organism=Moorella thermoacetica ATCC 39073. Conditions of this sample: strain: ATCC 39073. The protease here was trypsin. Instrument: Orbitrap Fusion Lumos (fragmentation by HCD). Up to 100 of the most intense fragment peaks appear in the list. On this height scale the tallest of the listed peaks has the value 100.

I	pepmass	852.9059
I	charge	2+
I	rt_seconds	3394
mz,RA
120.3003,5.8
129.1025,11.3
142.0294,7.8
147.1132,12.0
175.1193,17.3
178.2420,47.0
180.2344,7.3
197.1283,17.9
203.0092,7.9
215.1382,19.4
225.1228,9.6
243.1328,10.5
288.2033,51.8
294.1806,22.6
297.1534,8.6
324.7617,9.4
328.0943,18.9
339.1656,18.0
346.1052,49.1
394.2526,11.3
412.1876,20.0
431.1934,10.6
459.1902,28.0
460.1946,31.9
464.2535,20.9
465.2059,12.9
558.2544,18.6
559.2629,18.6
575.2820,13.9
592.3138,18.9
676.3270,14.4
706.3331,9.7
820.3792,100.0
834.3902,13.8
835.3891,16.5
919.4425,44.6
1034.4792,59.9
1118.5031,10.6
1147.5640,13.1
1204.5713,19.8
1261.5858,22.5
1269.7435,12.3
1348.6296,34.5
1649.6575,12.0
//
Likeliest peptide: ELNSGGLDVGSTGDDLR
Confidence: confident, 99%
Modifications: none
Elemental formula: C68H113N21O30
Calculated monoisotopic mass: 1703.7962 Da
Intensity explained: 50%
Cleavages seen: 12 of 16
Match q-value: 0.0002
Order taken from the database: E1-L2, G10-S11, G13-D15
Assignments: 175.1193 is y1 | 215.1382 is a2 | 225.1228 is b2-H2O | 243.1328 is b2 | 288.2033 is y2 | 339.1656 is b3-H2O | 558.2544 is b6 | 575.2820 is y5 | 676.3270 is y6 | 820.3792 is y8 | 919.4425 is y9 | 1034.4792 is y10 | 1147.5640 is y11 | 1204.5713 is y12 | 1261.5858 is y13 | 1348.6296 is y14